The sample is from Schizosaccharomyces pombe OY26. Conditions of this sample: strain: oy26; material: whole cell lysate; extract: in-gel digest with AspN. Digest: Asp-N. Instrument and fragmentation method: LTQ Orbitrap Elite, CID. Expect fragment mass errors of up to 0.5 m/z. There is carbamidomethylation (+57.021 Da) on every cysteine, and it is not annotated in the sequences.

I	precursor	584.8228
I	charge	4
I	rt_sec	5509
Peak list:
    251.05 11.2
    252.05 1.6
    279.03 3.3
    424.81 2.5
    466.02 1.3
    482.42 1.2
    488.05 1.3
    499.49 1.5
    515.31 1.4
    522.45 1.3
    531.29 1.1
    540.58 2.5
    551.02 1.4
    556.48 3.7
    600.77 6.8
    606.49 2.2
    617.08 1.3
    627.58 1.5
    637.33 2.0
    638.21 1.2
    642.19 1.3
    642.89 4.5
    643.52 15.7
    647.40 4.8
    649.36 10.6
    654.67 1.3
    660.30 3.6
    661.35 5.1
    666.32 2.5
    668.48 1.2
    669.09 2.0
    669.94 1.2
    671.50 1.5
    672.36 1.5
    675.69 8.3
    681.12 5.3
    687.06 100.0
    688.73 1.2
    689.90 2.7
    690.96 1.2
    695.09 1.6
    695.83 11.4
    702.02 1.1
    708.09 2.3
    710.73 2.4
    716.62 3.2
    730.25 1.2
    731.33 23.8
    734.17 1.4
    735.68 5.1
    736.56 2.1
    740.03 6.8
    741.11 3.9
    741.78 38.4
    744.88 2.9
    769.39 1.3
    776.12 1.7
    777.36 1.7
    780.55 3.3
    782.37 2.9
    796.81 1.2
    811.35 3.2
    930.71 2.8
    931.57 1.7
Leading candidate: DYLEQKVAAFKIPKKFYFT
ID confidence: 0.99
Chemical formula: C115H170N24O28
Theoretical neutral mass: 2335.2616 Da
Precursor mass error: +0.2 ppm
Bonds covered: 6 of 18
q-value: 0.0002
Measured neutral mass: 2335.262 Da
Ion assignments:
a2: 251.05
b2: 279.03
y16-H2O 3+ or y16-NH3 3+: 643.52
b11 2+: 647.40
b5: 649.36
y17 3+: 687.06
y11 2+: 695.83
y12 2+: 731.33
y13 2+: 780.55